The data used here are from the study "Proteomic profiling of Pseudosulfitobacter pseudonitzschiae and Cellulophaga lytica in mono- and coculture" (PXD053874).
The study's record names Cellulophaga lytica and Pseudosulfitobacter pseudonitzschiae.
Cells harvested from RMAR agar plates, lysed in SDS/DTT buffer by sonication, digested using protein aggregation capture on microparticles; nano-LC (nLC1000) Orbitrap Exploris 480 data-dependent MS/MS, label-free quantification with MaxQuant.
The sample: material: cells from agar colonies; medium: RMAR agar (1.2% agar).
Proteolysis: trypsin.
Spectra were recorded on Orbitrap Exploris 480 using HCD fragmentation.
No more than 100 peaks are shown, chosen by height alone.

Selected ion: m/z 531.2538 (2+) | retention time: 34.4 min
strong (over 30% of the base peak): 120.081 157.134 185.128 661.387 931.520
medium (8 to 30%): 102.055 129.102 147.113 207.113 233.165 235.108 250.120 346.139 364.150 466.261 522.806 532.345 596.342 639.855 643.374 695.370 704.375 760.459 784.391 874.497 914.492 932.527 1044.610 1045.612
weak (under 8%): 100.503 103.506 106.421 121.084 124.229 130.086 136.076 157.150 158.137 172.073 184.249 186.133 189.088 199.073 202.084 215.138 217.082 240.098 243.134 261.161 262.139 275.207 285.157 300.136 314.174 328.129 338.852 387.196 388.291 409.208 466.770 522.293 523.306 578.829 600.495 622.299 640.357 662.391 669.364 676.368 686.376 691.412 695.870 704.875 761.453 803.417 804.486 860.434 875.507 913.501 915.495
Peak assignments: 147.113 (y1 +K), 262.139 (y2 +D), 409.208 (y3 +F), 522.293 (y4 +I), 669.364 (y5 +F), 784.391 (y6 +D), 129.102 (y1-H2O), 130.086 (y1-NH3), 250.120 (a2), 120.081 (imm F), 136.076 (imm Y), 121.084 (imm F 13C)
Matches:
* NYDFIFDK (prob. 0.90)
Molecular formula: C51H68N10O15
Error: +6.1 ppm
Backbone bonds with an ion: 6 of 7
Protein: Outer membrane chaperone Skp (OmpH) (Celly_1947, F0RD68)
Position in protein: 140-147
Order not fixed by the main ion series: N1-Y2
Another precursor seems to contribute: ALESFLGNVEGSLKK, 3+, precursor 531.30. Ions: 185.128 (b2), 275.207 (y2), 314.174 (b3), 388.291 (y3), 532.345 (y5), 661.387 (y6), 760.459 (y7), 874.497 (y8), 931.520 (y9), 1044.610 (y10)